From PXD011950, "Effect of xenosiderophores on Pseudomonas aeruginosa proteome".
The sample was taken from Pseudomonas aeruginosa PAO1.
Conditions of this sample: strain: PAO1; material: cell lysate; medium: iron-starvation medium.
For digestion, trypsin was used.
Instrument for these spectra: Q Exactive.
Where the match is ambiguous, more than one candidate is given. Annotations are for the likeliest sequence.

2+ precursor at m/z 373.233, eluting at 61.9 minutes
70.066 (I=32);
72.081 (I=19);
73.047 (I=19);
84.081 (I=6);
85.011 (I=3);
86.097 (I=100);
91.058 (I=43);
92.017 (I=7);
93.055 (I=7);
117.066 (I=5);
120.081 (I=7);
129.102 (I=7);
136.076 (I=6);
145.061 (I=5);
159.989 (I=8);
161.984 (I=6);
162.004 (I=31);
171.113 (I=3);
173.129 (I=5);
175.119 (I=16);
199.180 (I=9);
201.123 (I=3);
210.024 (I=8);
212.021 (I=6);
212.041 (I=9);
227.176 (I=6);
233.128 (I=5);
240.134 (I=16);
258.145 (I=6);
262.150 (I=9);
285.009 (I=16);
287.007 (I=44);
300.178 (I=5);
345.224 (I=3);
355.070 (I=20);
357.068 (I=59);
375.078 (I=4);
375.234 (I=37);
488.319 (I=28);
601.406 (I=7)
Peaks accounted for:
L/I immonium: 86.097
a(2): 117.066
b(2): 145.061
y(1): 175.119
b(3)-18: 240.134
b(3): 258.145
y(2): 262.150
y(3): 375.234
y(4): 488.319
y(5): 601.406
Proposed sequence: GSLLLSR (very strong, 98%)
Modified residues: none; Explained intensity: 36%; Bond coverage: 5 of 6; Precursor neutral mass: 744.451 Da; Stretches of unproven order: G1-S2